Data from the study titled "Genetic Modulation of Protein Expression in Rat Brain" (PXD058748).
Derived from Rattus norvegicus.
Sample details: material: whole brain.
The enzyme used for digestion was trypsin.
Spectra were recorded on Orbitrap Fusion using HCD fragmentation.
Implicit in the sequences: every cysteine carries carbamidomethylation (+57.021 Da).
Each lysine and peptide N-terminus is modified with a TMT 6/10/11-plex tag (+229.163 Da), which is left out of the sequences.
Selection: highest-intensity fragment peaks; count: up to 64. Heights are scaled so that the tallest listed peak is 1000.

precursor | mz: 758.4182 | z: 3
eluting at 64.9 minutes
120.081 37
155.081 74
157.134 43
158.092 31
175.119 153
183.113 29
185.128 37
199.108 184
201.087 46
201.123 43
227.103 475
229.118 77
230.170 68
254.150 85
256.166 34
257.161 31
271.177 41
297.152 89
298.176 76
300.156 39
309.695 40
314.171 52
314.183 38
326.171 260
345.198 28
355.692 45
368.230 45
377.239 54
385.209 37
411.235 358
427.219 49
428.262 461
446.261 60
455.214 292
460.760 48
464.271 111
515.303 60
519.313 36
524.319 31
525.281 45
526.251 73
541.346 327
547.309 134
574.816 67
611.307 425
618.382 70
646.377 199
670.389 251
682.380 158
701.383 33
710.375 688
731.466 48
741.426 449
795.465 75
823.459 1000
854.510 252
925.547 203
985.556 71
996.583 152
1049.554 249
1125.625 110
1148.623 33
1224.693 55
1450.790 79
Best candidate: FSM(ox)VLPEVEAALAEIPGVR - 0.99
Chemical formula: C100[13C]4H170N23[15N]O30S
Monoisotopic mass: 2272.2340 Da
Precursor error: -0.5 ppm
Intensity explained: 91%
Precursor neutral mass: 2272.233 Da
What each peak is: 823.459 (b5) | 710.375 (b4) | 227.103 (PE internal) | 428.262 (y4) | 741.426 (y7) | 611.307 (b3) | 411.235 (y4-NH3) | 541.346 (y5) | 455.214 (PEVE internal) | 326.171 (PEV internal) | 854.510 (y8) | 670.389 (y6) | 1049.554 (b7) | 925.547 (y9) | 646.377 (b4-CH4SO) | 199.108 (PE-CO internal) | 682.380 (a4) | 175.119 (y1) | 996.583 (y10) | 547.309 (b3-CH4SO) | 464.271 (b2) | 1125.625 (y11) | 254.150 (PGV internal) | 1450.790 (y14) | 229.118 (EV internal) | 795.465 (a5) | 155.081 (PG internal) | 526.251 (PEVEA internal) | 985.556 (b7-CH4SO) | 230.170 (tag ion) | 446.261 (b2-H2O) | 1224.693 (y12) | 377.239 (b1) | 314.171 (LAE internal) | 201.087 (EA internal) | 157.134 (AL-CO internal) | 201.123 (EV-CO internal) | 271.177 (y5++) | 300.156 (VEA internal) | 314.183 (y3-NH3) | 120.081 (immonium F) | 385.209 (EAAL internal) | 185.128 (AL internal) | 256.166 (AAL internal) | 1148.623 (b8) | 257.161 (y2-NH3) | 158.092 (y1-NH3) | 524.319 (y5-NH3)